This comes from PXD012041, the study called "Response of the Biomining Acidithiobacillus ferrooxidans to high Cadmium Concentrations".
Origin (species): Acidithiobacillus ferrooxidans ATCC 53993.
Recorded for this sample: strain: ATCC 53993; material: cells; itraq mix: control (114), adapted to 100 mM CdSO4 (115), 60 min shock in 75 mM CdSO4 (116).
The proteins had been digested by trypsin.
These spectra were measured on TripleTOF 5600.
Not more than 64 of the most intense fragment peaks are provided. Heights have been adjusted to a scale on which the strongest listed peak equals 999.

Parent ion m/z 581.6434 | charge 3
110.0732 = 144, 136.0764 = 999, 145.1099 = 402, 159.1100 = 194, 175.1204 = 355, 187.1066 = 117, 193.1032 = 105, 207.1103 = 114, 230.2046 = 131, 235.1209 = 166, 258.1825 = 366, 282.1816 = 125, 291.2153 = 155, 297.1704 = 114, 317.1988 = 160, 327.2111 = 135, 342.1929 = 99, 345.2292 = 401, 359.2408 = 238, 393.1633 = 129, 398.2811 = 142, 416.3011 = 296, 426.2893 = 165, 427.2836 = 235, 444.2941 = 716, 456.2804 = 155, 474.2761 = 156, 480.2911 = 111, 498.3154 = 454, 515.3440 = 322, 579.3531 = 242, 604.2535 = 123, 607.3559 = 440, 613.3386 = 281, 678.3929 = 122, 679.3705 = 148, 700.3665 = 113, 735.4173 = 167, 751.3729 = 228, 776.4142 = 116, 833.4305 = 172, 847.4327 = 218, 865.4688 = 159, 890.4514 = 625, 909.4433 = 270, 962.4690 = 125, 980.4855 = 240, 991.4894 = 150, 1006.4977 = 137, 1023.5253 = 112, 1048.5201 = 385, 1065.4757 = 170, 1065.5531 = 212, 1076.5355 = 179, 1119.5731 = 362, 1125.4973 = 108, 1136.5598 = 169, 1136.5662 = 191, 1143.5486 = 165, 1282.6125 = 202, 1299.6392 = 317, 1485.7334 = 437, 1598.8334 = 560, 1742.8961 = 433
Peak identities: 136.0764 [Y immonium], 444.2941 [b3], 890.4514 [y8-NH3], 498.3154 [y4-NH3], 607.3559 [b4], 1485.7334 [y14], 145.1099 [tag ion], 345.2292 [b2], 1048.5201 [y10-NH3], 1119.5731 [y11-NH3], 175.1204 [y1], 515.3440 [y4], 1299.6392 [b12], 416.3011 [a3], 613.3386 [y5-NH3], 427.2836 [y3-NH3], 1065.5531 [y10], 1282.6125 [y12-NH3], 1136.5662 [y11], 833.4305 [y7-NH3], 735.4173 [b6], 426.2893 [b3-H2O], 991.4894 [y9-NH3], 327.2111 [b2-H2O], 678.3929 [b5], 187.1066 [internal-SV], 776.4142 [y6-NH3]
Interpretation: (+144.10)-LSVYAGTGGYDALRR
P(correct): 99%
Alternatives: -
Mass error: -8.6 ppm; Protein match: NADH-quinone oxidoreductase subunit F (DN052_09465, A0A2W1K299); Protein positions: 19-33; Organism: Acidithiobacillus ferrooxidans; Residues the ladder does not order: T7-D11, L13-R14